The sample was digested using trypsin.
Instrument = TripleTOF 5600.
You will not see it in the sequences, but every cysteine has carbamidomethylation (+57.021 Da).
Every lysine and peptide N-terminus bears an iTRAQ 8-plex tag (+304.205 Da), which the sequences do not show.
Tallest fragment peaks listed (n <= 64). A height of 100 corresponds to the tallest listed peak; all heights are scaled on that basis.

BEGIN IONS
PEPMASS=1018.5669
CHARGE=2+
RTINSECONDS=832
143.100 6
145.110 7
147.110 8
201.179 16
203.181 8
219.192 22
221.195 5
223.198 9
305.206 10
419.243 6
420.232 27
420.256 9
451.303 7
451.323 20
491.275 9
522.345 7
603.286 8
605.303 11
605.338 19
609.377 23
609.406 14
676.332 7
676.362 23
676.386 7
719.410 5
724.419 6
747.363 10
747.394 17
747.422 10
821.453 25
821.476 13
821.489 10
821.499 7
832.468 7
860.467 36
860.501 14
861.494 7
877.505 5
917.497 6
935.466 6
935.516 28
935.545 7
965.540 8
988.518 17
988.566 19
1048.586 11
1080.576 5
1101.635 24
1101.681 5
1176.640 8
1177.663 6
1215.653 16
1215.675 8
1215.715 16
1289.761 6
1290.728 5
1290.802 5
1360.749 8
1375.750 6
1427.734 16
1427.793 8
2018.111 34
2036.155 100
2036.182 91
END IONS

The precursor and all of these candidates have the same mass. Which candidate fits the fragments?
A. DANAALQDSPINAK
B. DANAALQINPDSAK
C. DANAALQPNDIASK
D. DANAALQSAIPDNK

B

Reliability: 99%
Ions assigned: b1 (420.232), y1 (451.323), b2 (491.275), y2 (522.345), y3 (609.377), b4 (676.362), y4 (724.419), b5 (747.394), y5 (821.476), b6 (860.467), y6-H2O (917.497), y6 (935.516), b7 (988.518), y7 (1048.586), b8 (1101.635), y8 (1176.640), b9 (1215.653), y9 (1289.761), y10 (1360.749), b11 (1427.734)